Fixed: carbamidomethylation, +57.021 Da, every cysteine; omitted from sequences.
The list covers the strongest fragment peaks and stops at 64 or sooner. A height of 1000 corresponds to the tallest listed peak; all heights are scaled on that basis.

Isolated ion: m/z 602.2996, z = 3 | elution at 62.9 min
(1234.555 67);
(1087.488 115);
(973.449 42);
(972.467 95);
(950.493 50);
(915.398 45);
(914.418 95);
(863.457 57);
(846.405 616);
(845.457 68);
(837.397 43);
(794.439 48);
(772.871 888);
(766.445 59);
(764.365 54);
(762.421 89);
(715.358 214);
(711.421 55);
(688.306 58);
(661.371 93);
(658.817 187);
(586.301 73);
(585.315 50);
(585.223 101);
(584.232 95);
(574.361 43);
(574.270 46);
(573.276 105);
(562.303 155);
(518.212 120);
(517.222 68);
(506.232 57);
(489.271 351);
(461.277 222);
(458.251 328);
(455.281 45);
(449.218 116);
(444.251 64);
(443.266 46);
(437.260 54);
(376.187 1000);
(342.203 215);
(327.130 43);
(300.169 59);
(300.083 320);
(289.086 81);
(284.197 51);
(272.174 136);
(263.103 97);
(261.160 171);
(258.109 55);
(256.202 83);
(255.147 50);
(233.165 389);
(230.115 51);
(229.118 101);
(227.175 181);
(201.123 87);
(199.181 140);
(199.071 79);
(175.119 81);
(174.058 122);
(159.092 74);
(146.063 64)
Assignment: no reliable match
Precursor neutral mass: 1803.877 Da

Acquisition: Origin (species): Homo sapiens. Experimental condition: strain: HEK-293T; material: cells; genotype: Flag-CDK4 overexpression; treatment: anti-Flag immunoprecipitation; time: 48 h after transfection; extract: Flag M2-agarose pull-down, SDS-PAGE. Digestion: trypsin. MS/MS on Orbitrap Fusion Lumos, fragmentation by HCD.